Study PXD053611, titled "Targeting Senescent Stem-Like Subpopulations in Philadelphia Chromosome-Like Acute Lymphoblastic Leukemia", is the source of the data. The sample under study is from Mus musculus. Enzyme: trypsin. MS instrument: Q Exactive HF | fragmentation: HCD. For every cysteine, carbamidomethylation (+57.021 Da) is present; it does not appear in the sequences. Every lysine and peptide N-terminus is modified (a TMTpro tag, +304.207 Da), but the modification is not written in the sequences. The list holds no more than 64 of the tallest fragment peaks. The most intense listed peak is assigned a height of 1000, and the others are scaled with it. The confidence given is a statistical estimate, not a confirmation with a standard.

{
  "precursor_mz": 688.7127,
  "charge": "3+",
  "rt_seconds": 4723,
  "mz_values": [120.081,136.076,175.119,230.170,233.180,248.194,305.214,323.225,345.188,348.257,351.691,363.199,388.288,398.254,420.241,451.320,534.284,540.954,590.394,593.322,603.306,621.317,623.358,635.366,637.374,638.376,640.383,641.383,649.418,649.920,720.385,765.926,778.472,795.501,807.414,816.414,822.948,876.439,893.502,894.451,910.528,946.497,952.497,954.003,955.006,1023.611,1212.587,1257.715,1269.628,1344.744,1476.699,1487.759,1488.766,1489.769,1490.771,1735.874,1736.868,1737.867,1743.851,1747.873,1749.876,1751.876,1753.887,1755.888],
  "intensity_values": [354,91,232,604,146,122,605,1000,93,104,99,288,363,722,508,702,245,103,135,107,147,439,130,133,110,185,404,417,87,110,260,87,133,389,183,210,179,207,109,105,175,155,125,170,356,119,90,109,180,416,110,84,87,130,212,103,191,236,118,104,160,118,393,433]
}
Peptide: DNSVSSFLDSTRK
Reliability: very high, 99%
Calculated mass: 2063.1144 Da
Error: +0.9 ppm
Intensity explained: 45%
Backbone bonds with an ion: 10 of 12
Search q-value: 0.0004
Protein match: Protein PML (Pml, Q60953)
Protein's organism: Mus musculus
Labelled peaks: 120.081 imm. F, 305.214 cleaved tag, 345.188 int STR, 398.254 y4++, 420.241 b1, 451.320 y1, 534.284 b2, 590.394 y2-NH3, 593.322 a3, 603.306 b3-H2O, 621.317 b3, 720.385 b4, 765.926 y11++, 778.472 y4-NH3, 795.501 y4, 807.414 b5, 822.948 y12++, 876.439 b6-H2O, 893.502 y5-NH3, 894.451 b6, 910.528 y5, 1023.611 y6, 1257.715 y8, 1269.628 b9, 1344.744 y9